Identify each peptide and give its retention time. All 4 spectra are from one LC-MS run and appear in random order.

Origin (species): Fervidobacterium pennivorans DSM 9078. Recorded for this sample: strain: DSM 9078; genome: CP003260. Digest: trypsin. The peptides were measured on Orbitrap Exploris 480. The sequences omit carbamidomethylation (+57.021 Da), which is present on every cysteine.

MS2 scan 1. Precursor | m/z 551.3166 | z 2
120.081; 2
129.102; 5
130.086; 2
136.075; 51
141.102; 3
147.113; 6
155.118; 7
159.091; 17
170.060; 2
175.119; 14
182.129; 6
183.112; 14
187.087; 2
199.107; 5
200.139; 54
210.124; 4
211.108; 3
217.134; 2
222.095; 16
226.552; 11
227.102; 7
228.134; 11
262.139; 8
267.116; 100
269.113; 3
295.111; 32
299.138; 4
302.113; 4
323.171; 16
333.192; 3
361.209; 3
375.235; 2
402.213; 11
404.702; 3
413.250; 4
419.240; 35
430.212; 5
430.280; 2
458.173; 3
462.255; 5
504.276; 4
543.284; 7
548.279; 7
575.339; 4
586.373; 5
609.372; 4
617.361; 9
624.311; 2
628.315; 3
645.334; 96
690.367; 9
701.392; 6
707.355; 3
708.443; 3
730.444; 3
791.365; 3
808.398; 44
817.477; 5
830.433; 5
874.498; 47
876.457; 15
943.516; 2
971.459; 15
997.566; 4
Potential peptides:
* NIGSIIETVR, probability 0.99
Fragment assignments:
- y1, 175.119
- a2, 200.139
- b2-H2O, 210.124
- b2-NH3, 211.108
- b2, 228.134
- y3, 375.235
- y4, 504.276
- y5, 617.361
- y6, 730.444
- y7, 817.477
- y8, 874.498
Apparently also in the isolation window: MYYPEPFR (2+), giving b2 295.111, y3 419.240, b3 458.173, y4 548.279, y5 645.334, y6 808.398, y7 971.459
RT: 62.2 min

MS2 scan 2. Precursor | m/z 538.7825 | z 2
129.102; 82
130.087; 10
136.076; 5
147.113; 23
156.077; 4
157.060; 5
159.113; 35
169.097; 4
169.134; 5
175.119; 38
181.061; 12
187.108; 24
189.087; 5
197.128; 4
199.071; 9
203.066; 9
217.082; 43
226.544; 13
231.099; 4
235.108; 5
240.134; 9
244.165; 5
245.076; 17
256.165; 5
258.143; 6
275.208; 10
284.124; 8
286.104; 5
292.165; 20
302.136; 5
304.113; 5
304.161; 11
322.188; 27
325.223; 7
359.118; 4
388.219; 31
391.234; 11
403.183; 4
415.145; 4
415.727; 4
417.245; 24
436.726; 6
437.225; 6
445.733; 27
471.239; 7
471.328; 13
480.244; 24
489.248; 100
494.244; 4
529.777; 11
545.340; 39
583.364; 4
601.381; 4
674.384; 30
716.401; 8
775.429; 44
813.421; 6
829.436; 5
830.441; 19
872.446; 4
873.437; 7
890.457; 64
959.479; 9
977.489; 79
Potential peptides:
* VSDTEKLER, probability 0.99
Fragment assignments:
- a2, 159.113
- b2-H2O, 169.097
- y1, 175.119
- b2, 187.108
- internal-DT-CO, 189.087
- internal-DT-H2O, 199.071
- internal-SD, 203.066
- internal-DT, 217.082
- internal-TE, 231.099
- internal-EK-H2O, 240.134
- internal-EK, 258.143
- b3-H2O, 284.124
- internal-SDT-H2O, 286.104
- b3, 302.136
- internal-SDT, 304.113
- y2, 304.161
- y6(2+), 388.219
- b4, 403.183
- y3, 417.245
- y7-H2O(2+), 436.726
- y7-H2O(2+) iso1, 437.225
- y7(2+), 445.733
- y8-H2O(2+), 480.244
- y8(2+), 489.248
- prec-H2O(2+), 529.777
- y4, 545.340
- y5, 674.384
- y6, 775.429
- y7-H2O, 872.446
- y7-NH3, 873.437
- y7, 890.457
- y8-H2O, 959.479
- y8, 977.489
RT: 15.9 min

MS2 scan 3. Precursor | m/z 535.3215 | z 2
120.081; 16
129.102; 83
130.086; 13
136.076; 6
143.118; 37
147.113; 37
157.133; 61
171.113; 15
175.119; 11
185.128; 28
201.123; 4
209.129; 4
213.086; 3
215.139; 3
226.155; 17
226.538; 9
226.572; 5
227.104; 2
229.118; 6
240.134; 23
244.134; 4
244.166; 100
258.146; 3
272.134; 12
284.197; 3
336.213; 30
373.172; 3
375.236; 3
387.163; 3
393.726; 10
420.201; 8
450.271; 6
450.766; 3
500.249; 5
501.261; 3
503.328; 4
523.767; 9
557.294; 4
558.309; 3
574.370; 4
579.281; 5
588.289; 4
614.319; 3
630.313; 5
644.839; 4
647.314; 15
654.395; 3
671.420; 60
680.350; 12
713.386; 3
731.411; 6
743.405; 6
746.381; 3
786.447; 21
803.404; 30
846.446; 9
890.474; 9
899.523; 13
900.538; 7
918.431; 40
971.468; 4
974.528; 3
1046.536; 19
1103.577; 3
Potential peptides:
* GIIDPAKVTR, probability 0.99
Fragment assignments:
- a2, 143.118
- b2, 171.113
- y1, 175.119
- b3, 284.197
- y6(2+), 336.213
- y3, 375.236
- y7(2+), 393.726
- y8(2+), 450.271
- y4, 503.328
- y5, 574.370
- y6-NH3, 654.395
- y6, 671.420
- y7, 786.447
- y8, 899.523
Apparently also in the isolation window: ALEKDGVFLDRDPK (3+), giving y1 147.113, b2 185.128, y2 244.166, b5 557.294, b7 713.386, y6 743.405, y7 890.474
RT: 33.6 min

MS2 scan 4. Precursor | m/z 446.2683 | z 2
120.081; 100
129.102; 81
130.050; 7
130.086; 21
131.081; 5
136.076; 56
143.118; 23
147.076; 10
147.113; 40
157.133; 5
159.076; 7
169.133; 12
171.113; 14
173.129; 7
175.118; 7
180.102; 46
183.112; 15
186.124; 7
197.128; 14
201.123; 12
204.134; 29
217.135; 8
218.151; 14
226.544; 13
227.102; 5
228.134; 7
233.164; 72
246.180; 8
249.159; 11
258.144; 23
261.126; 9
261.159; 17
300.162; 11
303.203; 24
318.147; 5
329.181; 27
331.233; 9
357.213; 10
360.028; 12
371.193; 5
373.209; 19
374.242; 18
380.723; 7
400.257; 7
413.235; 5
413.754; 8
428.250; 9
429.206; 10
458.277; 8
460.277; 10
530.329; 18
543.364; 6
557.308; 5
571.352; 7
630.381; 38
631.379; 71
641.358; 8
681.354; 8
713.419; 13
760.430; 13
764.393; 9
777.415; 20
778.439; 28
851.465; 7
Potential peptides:
* IFTGVAVGK, probability 0.99
Fragment assignments:
- imm. F, 120.081
- y1-H2O, 129.102
- y1-NH3, 130.086
- internal-TG-CO, 131.081
- internal-VA-CO, 143.118
- y1, 147.113
- internal-TG, 159.076
- internal-VA, 171.113
- y2-H2O, 186.124
- y2, 204.134
- internal-GVA, 228.134
- a2, 233.164
- internal-TGV, 258.144
- b2, 261.159
- y3, 303.203
- internal-TGVA, 329.181
- y4-NH3, 357.213
- y4, 374.242
- y8-H2O(2+), 380.723
- y6, 530.329
- y7, 631.379
- y8-H2O, 760.430
- y8, 778.439
Apparently also in the isolation window: LM(ox)GIELAK (2+), giving y2 218.151, b2 261.126, b3 318.147, y3 331.233, y4 460.277, y6 630.381, y7 777.415
RT: 43.0 min